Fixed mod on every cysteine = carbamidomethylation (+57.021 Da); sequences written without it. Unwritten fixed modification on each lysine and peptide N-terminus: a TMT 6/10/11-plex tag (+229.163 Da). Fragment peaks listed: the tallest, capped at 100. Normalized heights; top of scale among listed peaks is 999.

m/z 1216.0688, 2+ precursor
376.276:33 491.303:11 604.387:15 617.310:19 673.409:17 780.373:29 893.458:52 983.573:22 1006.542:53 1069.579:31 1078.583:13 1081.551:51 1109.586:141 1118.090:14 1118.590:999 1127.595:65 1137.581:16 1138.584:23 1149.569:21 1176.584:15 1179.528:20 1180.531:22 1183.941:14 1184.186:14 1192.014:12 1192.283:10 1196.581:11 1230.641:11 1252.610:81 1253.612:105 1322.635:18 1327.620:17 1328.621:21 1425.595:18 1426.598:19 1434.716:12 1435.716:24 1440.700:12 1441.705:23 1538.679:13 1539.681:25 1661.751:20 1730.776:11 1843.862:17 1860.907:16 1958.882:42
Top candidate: SGNEYIIMDS(ph)IQS(ph)LDK (firm, 99%)
PTMs: phosphorylation on S10 and phosphorylation on S13
Elemental formula: C93[13C]8H167N21[15N]2O39P2S
Theoretical neutral mass: 2430.1197 Da
Matched intensity: 36%
Backbone bonds with an ion: 9 of 15
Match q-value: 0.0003
From protein: Putative E3 ubiquitin-protein ligase protein PFF1365c (PFF1365c, C6KTB7)
Location: 9432-9447
Fragment matches:
1109.586  a8
1253.612  b9 isotope
1252.610  b9
1006.542  b7
893.458  b6
1081.551  y7-H3PO4
376.276  y1
780.373  b5
1138.584  b8 isotope
1180.531  y7 isotope
1328.621  y9-H3PO4 isotope
1179.528  y7
1426.598  y9 isotope
617.310  b4
1425.595  y9
673.409  y4-H3PO4
1327.620  y9-H3PO4
1137.581  b8
604.387  y3
1538.679  y10
1440.700  y10-H3PO4
1434.716  b11-H3PO4
1196.581  y8-H3PO4
491.303  y2

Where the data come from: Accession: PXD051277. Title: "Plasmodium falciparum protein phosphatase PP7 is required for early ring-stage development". The sample comes from Plasmodium falciparum 3D7. Conditions of this sample: strain: 3D7 DiCre PP7-HA:loxP; material: schizonts (saponin-lysed parasite pellet); medium: RPMI 1640 with Albumax II in human erythrocytes; extract: SMOAC phosphopeptide enrichment, basic reversed-phase fractionation; tmt channels: vehicle (DMSO) vs rapamycin-induced PP7 disruption, 5 each; fraction: fraction 4. Protease: trypsin. Fragmentation by CID; spectra measured on Orbitrap Eclipse.